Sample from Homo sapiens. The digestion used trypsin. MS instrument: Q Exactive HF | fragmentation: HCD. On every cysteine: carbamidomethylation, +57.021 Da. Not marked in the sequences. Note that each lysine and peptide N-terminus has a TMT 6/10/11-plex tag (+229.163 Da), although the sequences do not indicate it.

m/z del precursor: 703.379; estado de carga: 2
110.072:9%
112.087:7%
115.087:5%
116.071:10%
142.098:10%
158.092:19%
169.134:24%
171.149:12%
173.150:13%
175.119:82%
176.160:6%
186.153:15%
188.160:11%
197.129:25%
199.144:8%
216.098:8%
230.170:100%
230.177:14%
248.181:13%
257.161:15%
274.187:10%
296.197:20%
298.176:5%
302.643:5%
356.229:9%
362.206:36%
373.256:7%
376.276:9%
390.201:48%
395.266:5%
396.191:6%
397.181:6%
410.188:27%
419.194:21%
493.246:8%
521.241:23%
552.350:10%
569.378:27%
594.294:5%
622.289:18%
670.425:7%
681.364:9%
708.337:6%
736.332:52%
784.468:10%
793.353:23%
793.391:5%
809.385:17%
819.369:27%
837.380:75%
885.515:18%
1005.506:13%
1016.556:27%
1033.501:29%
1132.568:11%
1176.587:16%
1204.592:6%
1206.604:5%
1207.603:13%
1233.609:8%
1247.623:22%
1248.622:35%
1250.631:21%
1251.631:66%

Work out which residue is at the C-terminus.
Arginine (R).

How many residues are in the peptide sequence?
Residues: 10.

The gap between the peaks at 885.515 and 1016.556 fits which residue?
Subtraction gives 131.041, which matches the residue mass of methionine (M) (131.040).

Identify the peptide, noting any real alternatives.
CMTNTPVVVR (confidence 99%)

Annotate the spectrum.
{"112.087": "imm(R-NH3)", "158.092": "y(1)-NH3", "169.134": "internal-PV-CO", "171.149": "internal-VV-CO", "175.119": "y(1)", "197.129": "internal-PV", "199.144": "internal-VV", "216.098": "internal-TN", "230.170": "tag ion", "257.161": "y(2)-NH3", "274.187": "y(2)", "296.197": "internal-PVV", "298.176": "internal-TPV", "356.229": "y(3)-NH3", "362.206": "a(1)", "373.256": "y(3)", "390.201": "b(1)", "395.266": "internal-PVVV", "493.246": "a(2)", "521.241": "b(2)", "552.350": "y(5)-NH3", "569.378": "y(5)", "594.294": "a(3)", "622.289": "b(3)", "670.425": "y(6)", "708.337": "a(4)", "736.332": "b(4)", "784.468": "y(7)", "809.385": "a(5)", "819.369": "b(5)-H2O", "837.380": "b(5)", "885.515": "y(8)", "1005.506": "a(7)", "1016.556": "y(9)", "1033.501": "b(7)", "1132.568": "b(8)"}

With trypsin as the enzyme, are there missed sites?
No site was missed.

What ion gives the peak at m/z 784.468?
The signal at m/z 784.468 is annotated y(7): the last 7 residues (NTPVVVR), charge 1+.